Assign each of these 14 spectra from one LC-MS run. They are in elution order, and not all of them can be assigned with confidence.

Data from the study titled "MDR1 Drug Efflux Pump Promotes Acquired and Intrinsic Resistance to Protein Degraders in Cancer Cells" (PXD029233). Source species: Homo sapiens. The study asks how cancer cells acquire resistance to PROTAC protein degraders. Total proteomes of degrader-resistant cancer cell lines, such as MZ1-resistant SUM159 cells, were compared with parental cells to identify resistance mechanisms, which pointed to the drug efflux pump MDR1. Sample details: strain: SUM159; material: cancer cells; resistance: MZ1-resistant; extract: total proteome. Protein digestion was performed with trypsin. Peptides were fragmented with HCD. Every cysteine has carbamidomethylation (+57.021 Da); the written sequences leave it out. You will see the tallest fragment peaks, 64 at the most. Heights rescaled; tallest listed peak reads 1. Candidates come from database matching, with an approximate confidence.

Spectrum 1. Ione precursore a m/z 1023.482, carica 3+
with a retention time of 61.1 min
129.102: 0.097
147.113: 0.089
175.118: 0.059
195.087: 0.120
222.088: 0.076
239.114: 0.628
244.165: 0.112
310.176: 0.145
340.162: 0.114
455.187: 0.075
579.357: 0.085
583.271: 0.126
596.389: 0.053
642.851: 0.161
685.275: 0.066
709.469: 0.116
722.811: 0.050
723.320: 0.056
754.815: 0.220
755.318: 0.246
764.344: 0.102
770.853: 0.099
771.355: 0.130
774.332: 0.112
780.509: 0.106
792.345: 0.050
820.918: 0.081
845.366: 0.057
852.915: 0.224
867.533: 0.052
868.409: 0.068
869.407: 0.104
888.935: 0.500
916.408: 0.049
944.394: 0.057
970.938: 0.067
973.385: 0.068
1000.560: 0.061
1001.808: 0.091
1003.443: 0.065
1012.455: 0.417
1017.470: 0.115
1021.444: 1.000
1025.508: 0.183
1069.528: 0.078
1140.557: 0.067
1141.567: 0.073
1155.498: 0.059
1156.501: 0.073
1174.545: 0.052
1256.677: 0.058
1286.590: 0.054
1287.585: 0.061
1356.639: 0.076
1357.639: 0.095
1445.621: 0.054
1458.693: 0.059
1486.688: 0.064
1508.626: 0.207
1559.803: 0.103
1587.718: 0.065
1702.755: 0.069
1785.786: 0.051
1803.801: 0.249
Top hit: RLAALALASSENSSSTPEECEEM(ox)SEKPK via the M+1 peak (prob. 90%)
PTMs: oxidation on M23; Explained intensity: 23%; Organism: Homo sapiens; Order taken from the database: R1-A6, S10-S13, S14-T16, P17-K26
Peak identities: y1-H2O = 129.102; y1 = 147.113; y2 = 244.165; b6-NH3 = 579.357; b6 = 596.389; b13 2+ = 642.851; b7 = 709.469; y12-CH4SO 2+ = 722.811; y12 2+ = 754.815; y12 2+ 13C = 755.318; b8 = 780.509; b9 = 867.533; parent-CH4SO 3+ = 1001.808; parent-NH3 3+ = 1017.470; y12 = 1508.626; b16 = 1559.803

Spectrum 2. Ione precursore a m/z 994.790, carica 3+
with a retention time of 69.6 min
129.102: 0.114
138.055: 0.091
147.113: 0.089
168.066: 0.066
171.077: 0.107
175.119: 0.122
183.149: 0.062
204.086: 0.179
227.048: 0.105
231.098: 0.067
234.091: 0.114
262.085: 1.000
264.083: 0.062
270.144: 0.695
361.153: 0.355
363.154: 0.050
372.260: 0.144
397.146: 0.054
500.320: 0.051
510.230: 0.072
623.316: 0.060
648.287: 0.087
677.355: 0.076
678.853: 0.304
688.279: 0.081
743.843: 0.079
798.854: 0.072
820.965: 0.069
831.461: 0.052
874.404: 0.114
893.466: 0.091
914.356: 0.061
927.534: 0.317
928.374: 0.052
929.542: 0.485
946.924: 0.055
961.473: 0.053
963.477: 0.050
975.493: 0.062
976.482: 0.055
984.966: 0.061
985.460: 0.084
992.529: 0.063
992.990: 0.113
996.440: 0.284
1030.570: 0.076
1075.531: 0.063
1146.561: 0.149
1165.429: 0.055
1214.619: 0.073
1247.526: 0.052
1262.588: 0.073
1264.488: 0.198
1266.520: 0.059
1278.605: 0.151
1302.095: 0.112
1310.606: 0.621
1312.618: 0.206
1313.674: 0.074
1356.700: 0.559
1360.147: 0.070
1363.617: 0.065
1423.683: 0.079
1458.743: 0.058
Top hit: TCVPSTSAEDM(ox)SENVPIAEDTTEQPKK via the M+2 peak (prob. 90%)
PTMs: oxidation on M11; Explained intensity: 45%; Organism: Homo sapiens; Order taken from the database: T1-C2, P4-V15, P16-I17, E19-D20, T21-E23, P25-K26
Peak identities: y1-H2O = 129.102; y1 = 147.113; int. TE = 231.098; a2 = 234.091; b2 = 262.085; b3 = 361.153; y3 = 372.260; y4 = 500.320; y12 2+ = 678.853; y7 = 831.461; y9 = 1075.531; y10 = 1146.561; b12-H2O = 1264.488; y24-CH4SO 2+ = 1278.605; y24-NH3 2+ = 1302.095; y24 2+ = 1310.606; y12 = 1356.700; y25 2+ = 1360.147

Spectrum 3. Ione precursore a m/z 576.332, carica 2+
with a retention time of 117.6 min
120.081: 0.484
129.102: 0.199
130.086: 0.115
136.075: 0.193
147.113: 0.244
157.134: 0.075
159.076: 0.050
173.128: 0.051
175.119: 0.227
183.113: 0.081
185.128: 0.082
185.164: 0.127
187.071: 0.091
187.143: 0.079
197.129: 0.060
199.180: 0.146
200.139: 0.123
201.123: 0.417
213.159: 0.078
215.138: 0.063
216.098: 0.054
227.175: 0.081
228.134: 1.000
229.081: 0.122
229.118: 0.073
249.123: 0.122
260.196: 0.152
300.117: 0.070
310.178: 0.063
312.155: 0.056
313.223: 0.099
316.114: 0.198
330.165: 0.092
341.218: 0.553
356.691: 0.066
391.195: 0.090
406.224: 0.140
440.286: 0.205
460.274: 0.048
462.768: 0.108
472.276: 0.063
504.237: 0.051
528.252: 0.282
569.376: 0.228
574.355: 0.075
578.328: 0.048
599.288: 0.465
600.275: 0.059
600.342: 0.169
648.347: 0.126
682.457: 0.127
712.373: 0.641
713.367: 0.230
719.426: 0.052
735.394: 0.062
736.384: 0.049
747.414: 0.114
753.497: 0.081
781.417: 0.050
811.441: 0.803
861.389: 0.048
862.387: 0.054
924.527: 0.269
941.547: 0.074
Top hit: (carb)-ALIVLAHSER (prob. 80%)
Peak identities: int. LA-CO = 157.134; y1 = 175.119; int. LA = 185.128; int. IV-CO = 185.164; int. LI-CO = 199.180; a2 = 200.139; int. IV = 213.159; int. LI = 227.175; b2 = 228.134; a3 = 313.223; b3 = 341.218; y6 2+ = 356.691; y3 = 391.195; y7 2+ = 406.224; b4 = 440.286; y8 2+ = 462.768; y4 = 528.252; y5 = 599.288; y6 = 712.373; y7 = 811.441; y8 = 924.527

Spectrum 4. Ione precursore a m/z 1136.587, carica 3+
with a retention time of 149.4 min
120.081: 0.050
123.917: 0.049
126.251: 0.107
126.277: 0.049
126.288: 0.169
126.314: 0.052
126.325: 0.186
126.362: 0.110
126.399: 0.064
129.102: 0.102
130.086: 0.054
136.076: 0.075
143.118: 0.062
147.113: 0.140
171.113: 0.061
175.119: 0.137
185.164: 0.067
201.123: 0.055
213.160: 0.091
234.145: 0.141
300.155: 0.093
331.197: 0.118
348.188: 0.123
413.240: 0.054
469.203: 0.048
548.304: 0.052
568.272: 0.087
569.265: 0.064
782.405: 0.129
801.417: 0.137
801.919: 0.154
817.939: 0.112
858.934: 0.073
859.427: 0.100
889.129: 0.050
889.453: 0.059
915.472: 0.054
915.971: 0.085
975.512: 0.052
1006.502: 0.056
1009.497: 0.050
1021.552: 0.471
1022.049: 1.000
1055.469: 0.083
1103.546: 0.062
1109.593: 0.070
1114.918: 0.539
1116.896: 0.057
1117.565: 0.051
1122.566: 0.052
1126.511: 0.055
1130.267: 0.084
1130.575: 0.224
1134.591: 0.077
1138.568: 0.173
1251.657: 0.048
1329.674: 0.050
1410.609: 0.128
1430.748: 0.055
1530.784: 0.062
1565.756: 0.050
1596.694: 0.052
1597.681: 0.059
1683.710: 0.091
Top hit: GIEILTDM(ox)SRPVELSDRETLLN(deam)SATTSLNSK (prob. 20%) / GIEILTDM(ox)SRPVELSDRETLLNSATTSLNSK via the M+1 peak (prob. 15%)
Peak identities (best match): y1-H2O = 129.102; y1-NH3 = 130.086; a2 = 143.118; y1 = 147.113; b2 = 171.113; y2 = 234.145; b3 = 300.155; y3 = 348.188; b4 = 413.240; y5 = 548.304; y30 3+ = 1117.565; parent-H2O 3+ = 1130.575; b24 2+ = 1329.674; b28 2+ = 1530.784

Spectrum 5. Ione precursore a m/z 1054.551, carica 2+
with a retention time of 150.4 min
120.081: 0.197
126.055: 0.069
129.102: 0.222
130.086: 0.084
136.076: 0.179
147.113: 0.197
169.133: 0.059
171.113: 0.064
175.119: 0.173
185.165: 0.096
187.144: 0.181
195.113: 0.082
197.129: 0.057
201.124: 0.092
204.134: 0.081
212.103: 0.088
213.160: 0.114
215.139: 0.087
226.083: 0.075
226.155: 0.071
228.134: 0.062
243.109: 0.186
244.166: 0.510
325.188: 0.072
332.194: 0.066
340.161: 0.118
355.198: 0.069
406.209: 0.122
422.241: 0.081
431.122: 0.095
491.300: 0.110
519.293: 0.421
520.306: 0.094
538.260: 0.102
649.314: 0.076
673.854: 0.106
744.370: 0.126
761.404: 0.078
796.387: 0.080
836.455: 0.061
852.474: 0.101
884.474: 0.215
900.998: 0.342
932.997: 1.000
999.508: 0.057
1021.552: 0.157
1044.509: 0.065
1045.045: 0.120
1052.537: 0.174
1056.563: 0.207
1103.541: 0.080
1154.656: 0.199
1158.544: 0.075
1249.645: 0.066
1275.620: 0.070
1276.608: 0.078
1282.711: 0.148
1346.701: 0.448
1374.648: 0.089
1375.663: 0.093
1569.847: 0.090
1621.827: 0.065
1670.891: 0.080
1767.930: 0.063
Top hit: QNPPPNLPPGSLVM(ox)LYEPK via the M+1 peak (prob. 90%)
PTMs: oxidation on M14; Explained intensity: 66%; Organism: Homo sapiens; Order taken from the database: Q1-N2, P5-L7, P9-V13, M14-E17
Peak identities: y1-H2O = 129.102; y1-NH3 = 130.086; imm. Y = 136.076; y1 = 147.113; int. LV-CO = 185.165; int. PP = 195.113; int. SL = 201.124; int. NP = 212.103; int. LV = 213.160; b2-NH3 = 226.083; y2-H2O = 226.155; int. NL = 228.134; b2 = 243.109; y2 = 244.166; int. PNL = 325.188; b3 = 340.161; y3-H2O = 355.198; int. NPPP = 406.209; int. PPNL = 422.241; int. PPPNL = 519.293; y12 2+ = 673.854; b7-NH3 = 744.370; b7 = 761.404; y6 = 796.387; y16-CH4SO 2+ = 852.474; y16 2+ = 884.474; y17-CH4SO 2+ = 900.998; y17 2+ = 932.997; parent-H2O 2+ = 1045.045; y11 = 1249.645; y12-CH4SO = 1282.711; y12 = 1346.701; y15 = 1670.891; y16 = 1767.930

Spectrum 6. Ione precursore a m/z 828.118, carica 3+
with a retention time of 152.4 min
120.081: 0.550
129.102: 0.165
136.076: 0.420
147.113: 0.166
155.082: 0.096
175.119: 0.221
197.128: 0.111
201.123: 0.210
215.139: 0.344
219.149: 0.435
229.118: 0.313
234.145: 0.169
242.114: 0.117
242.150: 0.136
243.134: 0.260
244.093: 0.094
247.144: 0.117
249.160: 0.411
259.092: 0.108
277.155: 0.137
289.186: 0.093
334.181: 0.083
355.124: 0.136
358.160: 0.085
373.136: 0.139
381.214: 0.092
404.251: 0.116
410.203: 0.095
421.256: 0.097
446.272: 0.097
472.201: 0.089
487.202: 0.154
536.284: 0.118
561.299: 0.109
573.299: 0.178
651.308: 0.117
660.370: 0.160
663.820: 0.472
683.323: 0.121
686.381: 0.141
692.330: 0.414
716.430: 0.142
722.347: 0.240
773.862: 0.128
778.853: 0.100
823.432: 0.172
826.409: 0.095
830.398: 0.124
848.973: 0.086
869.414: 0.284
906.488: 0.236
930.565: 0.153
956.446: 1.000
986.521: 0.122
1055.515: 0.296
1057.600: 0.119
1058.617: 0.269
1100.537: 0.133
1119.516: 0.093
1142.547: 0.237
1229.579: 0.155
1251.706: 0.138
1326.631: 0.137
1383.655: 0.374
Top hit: EILSNIN(deam)GIM(ox)KPGLNAILGPTGGGK via the M+1 peak (prob. 80%)
Peak identities: y1-H2O = 129.102; y1 = 147.113; a2 = 215.139; b2 = 243.134; y7 = 573.299; y8 = 686.381; y18 2+ = 848.973; y19 2+ = 906.488; y14 = 1251.706

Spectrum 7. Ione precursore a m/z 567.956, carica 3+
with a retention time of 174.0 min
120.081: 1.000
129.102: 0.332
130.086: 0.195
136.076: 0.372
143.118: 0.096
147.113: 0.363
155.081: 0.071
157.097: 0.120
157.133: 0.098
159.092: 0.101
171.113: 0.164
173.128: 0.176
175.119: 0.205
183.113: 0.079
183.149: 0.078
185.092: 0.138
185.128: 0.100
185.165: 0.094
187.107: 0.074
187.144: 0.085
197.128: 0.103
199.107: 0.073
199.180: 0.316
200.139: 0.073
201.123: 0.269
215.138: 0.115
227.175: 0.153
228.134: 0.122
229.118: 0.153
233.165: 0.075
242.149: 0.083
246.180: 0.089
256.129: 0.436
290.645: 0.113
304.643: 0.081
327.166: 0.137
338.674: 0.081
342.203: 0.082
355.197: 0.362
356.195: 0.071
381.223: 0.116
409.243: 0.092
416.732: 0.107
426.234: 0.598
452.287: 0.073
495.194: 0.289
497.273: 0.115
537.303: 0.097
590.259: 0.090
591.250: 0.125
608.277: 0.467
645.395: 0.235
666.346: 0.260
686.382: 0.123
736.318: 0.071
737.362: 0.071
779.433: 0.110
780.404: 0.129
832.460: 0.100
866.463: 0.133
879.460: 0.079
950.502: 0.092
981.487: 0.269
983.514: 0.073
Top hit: N(deam)HQNLLDSLEQYVK (prob. 70%) / NHQN(deam)LLDSLEQYVK (prob. 25%)
The fragments leave the site open.
Organism: Homo sapiens
Peak identities (best match): y1-H2O = 129.102; y1-NH3 = 130.086; imm. Y = 136.076; y1 = 147.113; y2 = 246.180; b5 2+ = 304.643; int. LLD = 342.203; int. QNL = 356.195; y3 = 409.243; b4 = 495.194; y4 = 537.303; b5-NH3 = 591.250; b5 = 608.277; y5 = 666.346; y6 = 779.433; y7 = 866.463; y8 = 981.487

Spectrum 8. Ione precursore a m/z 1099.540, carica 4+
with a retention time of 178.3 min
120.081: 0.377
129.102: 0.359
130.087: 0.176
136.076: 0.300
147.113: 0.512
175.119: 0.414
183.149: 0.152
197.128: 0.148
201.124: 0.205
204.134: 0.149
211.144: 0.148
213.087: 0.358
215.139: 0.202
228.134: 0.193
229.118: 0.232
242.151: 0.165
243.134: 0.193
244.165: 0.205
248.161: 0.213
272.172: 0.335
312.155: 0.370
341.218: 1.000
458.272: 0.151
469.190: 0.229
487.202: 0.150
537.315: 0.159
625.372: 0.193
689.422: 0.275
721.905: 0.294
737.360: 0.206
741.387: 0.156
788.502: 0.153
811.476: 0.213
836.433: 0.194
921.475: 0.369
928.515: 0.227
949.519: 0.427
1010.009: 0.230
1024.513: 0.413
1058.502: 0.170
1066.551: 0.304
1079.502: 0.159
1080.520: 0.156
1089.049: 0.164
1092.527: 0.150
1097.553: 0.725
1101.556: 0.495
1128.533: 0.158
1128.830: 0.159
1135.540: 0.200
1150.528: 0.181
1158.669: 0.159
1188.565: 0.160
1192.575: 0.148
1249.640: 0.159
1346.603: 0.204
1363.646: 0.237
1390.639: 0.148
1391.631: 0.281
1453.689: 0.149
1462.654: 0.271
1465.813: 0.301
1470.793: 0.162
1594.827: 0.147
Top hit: EKEEAQ(deam)QEYLEAVTQGHGAYLM(ox)SQDAPDVFTVSVGNLPPK via the M+2 peak (prob. 15%) / EKEEAQQEYLEAVTQGHGAYLM(ox)SQDAPDVFTVSVGNLPPK via the M+3 peak (prob. 15%) / EKEEAQQ(deam)EYLEAVTQGHGAYLM(ox)SQDAPDVFTVSVGNLPPK via the M+2 peak (prob. 15%) / EKEEAQQEYLEAVTQ(deam)GHGAYLM(ox)SQDAPDVFTVSVGNLPPK via the M+2 peak (prob. 5%)
Either deamidation, or the instrument picked a heavier isotope.
Peak identities (best match): imm. F = 120.081; y1-H2O = 129.102; y1-NH3 = 130.087; imm. Y = 136.076; y1 = 147.113; y2 = 244.165; int. PDV = 312.155; y3 = 341.218; b8 2+ = 487.202; y6 = 625.372; y8 = 811.476; y11 = 1158.669; b21 2+ = 1188.565; y26-H2O 2+ = 1363.646; b26 2+ = 1462.654

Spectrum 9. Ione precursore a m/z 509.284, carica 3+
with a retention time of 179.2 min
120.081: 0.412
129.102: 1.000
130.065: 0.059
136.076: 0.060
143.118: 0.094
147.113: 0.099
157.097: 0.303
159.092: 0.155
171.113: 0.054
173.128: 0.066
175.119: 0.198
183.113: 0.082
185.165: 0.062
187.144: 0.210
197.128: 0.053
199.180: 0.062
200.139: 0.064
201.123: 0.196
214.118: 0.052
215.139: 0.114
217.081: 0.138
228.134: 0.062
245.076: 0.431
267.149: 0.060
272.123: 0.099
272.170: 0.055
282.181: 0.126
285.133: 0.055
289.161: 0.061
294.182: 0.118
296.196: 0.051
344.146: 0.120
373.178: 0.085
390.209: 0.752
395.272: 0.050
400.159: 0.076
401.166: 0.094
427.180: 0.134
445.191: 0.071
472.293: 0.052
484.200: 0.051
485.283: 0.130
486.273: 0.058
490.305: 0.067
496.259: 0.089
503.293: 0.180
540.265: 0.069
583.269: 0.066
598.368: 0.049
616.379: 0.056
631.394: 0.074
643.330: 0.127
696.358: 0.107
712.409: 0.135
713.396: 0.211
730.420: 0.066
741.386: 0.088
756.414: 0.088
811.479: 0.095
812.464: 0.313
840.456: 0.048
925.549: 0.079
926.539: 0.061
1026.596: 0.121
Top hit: GVDEVTIVN(-nh3)ILTNR (prob. 70%)
Peak identities: a2 = 129.102; b2 = 157.097; int. VT-CO = 173.128; y1 = 175.119; int. VT-H2O = 183.113; int. TI-CO = 187.144; int. TI-H2O = 197.128; int. VT = 201.123; int. TI = 215.139; int. DE-CO = 217.081; int. DE = 245.076; b3 = 272.123; y2 = 289.161; int. VDE = 344.146; y3-NH3 = 373.178; y3 = 390.209; b4 = 401.166; int. DEVT = 445.191; y4-H2O = 485.283; y4-NH3 = 486.273; y4 = 503.293; b6-H2O = 583.269; y5-H2O = 598.368; y5 = 616.379; b7-H2O = 696.358; y6 = 713.396; y7 = 812.464; y8 = 925.549; y9 = 1026.596

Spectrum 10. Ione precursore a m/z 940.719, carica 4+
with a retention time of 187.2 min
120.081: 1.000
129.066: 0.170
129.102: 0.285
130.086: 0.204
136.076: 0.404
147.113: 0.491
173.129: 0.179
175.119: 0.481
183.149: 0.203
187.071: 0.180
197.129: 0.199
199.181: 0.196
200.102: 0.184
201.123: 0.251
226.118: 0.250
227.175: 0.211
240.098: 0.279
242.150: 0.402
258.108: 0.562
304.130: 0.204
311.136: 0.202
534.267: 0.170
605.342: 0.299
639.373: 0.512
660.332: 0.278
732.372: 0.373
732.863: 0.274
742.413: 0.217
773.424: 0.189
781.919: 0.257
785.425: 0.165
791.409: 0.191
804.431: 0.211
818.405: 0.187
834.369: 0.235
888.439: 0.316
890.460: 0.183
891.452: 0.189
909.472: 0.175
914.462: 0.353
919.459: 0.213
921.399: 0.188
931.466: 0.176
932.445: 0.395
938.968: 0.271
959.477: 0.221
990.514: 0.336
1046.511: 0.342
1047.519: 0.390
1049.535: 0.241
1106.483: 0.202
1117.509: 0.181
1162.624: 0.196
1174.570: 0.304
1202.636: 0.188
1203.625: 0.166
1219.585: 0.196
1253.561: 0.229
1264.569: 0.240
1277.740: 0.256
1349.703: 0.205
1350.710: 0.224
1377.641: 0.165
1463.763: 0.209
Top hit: EQAGEAEGAQAVTQLM(ox)VDRLPQFVQSADLEVQER via the M+1 peak (prob. 55%)
Peak identities: imm. F = 120.081; y1 = 175.119; b2-H2O = 240.098; b2 = 258.108; b3-H2O = 311.136; y5 = 660.332; y7 = 888.439; y8 = 959.477; y9 = 1046.511; y9 13C = 1047.519; y10 = 1174.570

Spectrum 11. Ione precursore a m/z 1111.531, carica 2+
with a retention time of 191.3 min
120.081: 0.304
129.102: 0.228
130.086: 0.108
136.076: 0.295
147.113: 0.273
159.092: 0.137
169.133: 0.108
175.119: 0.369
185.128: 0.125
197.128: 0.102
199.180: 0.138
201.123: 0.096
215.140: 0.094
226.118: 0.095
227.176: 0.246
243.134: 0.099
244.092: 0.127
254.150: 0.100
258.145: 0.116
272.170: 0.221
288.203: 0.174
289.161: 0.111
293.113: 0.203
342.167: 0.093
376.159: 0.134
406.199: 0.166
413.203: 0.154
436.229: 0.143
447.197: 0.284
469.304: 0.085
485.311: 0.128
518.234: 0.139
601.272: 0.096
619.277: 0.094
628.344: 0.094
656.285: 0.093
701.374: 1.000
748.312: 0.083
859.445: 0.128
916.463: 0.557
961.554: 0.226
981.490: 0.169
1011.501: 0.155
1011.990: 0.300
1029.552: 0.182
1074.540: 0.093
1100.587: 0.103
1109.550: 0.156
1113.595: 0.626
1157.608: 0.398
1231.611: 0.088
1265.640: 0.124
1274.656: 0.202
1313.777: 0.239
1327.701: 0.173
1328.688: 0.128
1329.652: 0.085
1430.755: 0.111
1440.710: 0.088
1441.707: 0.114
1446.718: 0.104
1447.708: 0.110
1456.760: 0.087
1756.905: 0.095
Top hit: (carb)-FGQAATM(ox)EGIGAIGGTPPAFNR (prob. 85%)
PTMs: carbamylation on the N-terminus and oxidation on M7; Explained intensity: 38%; Organism: Homo sapiens; Order taken from the database: F1-Q3, G9-I10, G15-T16, P17-A19
Peak identities: imm. F = 120.081; y1 = 175.119; y2 = 289.161; b3 = 376.159; y3 = 436.229; b4 = 447.197; b5 = 518.234; b6-H2O = 601.272; b6 = 619.277; y6 = 701.374; b7-H2O = 748.312; y8 = 859.445; y9 = 916.463; y10 = 1029.552; y11 = 1100.587; y12 = 1157.608; y14 = 1327.701; y15 = 1456.760

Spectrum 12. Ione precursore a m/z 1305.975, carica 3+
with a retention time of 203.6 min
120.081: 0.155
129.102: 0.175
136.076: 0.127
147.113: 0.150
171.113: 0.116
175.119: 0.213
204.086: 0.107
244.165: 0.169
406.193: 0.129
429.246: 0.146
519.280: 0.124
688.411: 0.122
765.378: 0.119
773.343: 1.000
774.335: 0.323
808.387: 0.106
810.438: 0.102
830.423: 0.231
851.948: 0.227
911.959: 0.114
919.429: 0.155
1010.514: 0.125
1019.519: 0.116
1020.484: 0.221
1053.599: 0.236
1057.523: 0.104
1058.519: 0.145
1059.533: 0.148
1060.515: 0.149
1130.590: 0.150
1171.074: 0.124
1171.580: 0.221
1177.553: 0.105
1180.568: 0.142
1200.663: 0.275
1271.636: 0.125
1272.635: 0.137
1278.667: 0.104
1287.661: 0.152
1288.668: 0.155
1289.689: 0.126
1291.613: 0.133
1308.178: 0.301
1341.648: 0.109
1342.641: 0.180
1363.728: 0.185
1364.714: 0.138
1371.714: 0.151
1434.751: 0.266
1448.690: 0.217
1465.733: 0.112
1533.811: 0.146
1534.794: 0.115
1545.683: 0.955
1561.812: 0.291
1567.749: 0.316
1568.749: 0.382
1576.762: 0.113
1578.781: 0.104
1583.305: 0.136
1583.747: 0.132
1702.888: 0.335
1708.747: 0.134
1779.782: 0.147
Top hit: GLAEALQM(ox)EVKPYNVYITVAYPPDTDTPGFAEENR via the M+1 peak (prob. 90%)
PTMs: oxidation on M8; Explained intensity: 29%; Organism: Homo sapiens; Order taken from the database: G1-L2, A3-V10, K11-Y16, I17-V19, P22-D26, P28-N34
Peak identities: imm. F = 120.081; imm. Y = 136.076; b2 = 171.113; y1 = 175.119; y14 2+ = 773.343; b16 2+ = 911.959; y8 = 919.429; b18-NH3 2+ = 1010.514; y9 = 1020.484; b10 = 1058.519; y14 = 1545.683; y15 = 1708.747; y16 = 1779.782

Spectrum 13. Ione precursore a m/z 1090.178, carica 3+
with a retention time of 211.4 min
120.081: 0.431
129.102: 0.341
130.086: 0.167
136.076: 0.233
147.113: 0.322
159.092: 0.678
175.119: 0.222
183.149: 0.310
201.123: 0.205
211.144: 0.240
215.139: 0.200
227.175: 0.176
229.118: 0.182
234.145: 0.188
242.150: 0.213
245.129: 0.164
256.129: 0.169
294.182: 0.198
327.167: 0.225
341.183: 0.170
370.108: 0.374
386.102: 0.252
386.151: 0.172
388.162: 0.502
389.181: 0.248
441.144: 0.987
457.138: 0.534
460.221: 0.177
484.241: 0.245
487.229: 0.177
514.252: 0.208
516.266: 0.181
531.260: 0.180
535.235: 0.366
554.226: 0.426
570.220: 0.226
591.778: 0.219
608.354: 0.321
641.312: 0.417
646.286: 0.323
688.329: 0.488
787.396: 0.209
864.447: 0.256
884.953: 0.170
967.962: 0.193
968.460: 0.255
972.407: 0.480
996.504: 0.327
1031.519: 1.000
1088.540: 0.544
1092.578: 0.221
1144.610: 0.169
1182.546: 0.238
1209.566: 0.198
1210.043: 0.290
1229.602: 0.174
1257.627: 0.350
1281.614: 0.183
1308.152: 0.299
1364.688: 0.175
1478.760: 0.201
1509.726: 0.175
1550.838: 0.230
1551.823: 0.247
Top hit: NSWVSSSPCQLSPSGFSGEELPFVGFSYSK via the M+1 peak (prob. 90%)
PTMs: only the fixed ones; Explained intensity: 34%; Organism: Homo sapiens; Order taken from the database: N1-W3, S5-S12, P13-E20, P22-F23, G25-F26, S27-Y28
Peak identities: imm. F = 120.081; y1-H2O = 129.102; y1-NH3 = 130.086; imm. Y = 136.076; y1 = 147.113; imm. W = 159.092; y2 = 234.145; int. PCQ = 386.151; b3 = 388.162; int. PSGF = 389.181; int. SWVS = 460.221; y4 = 484.241; b4 = 487.229; y9 2+ = 516.266; y6 = 688.329; y7 = 787.396; y18 2+ = 967.962; y18 2+ 13C = 968.460; y9 = 1031.519; y10 = 1144.610

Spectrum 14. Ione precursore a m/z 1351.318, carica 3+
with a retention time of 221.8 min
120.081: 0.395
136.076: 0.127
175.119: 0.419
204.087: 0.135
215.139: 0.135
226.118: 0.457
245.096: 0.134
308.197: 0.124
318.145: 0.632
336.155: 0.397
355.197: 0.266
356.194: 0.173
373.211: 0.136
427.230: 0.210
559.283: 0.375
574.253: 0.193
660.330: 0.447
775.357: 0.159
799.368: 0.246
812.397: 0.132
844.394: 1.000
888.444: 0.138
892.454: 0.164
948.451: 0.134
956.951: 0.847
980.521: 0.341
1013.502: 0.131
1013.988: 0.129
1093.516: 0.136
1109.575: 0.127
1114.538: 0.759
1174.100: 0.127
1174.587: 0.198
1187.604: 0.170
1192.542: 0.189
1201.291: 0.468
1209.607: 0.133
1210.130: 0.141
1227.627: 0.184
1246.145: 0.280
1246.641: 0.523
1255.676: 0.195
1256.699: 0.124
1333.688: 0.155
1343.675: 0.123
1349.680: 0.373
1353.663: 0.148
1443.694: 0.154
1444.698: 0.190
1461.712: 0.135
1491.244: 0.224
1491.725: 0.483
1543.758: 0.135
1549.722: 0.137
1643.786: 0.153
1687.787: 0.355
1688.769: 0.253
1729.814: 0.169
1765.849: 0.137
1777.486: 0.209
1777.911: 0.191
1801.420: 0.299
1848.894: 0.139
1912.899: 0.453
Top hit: NCTQNFLSQVLGVQNYASIPQPM(ox)TDLPELDTPESAR via the M+2 peak (prob. 65%) / NCTQNFLSQVLGVQN(deam)YASIPQPM(ox)TDLPELDTPESAR via the M+1 peak (prob. 20%)
Either deamidation, or the instrument picked a heavier isotope.
Organism: Homo sapiens
Peak identities (best match): imm. F = 120.081; imm. Y = 136.076; y1 = 175.119; int. PQ = 226.118; int. PM(ox) = 245.096; y5 = 559.283; int. PM(ox)TDL = 574.253; y6 = 660.330; y7 = 775.357; y15-CH4SO 2+ = 812.397; y15 2+ = 844.394; y8 = 888.444; y17 2+ = 956.951; y18 2+ = 1013.502; y10 = 1114.538; b10 = 1192.542; y11-H2O = 1209.607; y11 = 1227.627; y13 = 1443.694; b13-NH3 = 1444.698; b13 = 1461.712; y15 = 1687.787; y17-CH4SO = 1848.894; y17 = 1912.899